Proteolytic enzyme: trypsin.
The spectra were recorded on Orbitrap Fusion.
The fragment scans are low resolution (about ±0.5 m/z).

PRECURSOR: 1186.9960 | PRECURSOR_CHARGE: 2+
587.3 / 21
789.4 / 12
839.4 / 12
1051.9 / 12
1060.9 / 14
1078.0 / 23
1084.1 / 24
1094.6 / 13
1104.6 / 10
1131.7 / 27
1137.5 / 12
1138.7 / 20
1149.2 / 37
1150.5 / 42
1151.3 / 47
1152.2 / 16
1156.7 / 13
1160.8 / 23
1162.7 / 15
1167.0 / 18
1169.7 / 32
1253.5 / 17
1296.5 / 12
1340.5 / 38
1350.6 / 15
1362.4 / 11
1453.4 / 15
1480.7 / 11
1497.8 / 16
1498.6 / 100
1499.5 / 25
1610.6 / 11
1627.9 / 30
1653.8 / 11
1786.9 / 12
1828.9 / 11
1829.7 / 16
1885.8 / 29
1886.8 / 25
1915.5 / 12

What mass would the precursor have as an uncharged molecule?
2371.977 Da, where the mass equals 2 times (m/z − 1.00728).

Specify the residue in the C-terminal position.
Lysine (K).

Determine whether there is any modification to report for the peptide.
Negative.

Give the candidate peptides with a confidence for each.
* AEASEGSNEGTSDDFSSDEPTIK: firm, 99%

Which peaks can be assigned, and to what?
1498.6 -> y14+, 1151.3 -> y22++, 1340.5 -> y12+, 1627.9 -> y15+, 1885.8 -> y18+, 1499.5 -> y14+ isotope, 1886.8 -> y18+ isotope, 1078.0 -> y21-H2O++, 587.3 -> y5+, 1138.7 -> y10+, 1253.5 -> y11+, 1497.8 -> b15+, 1350.6 -> b14+, 1051.9 -> y20++, 789.4 -> y7+, 1786.9 -> b18+, 1915.5 -> b19+, 1828.9 -> y17+, 1480.7 -> y14-H2O+ or b15-NH3+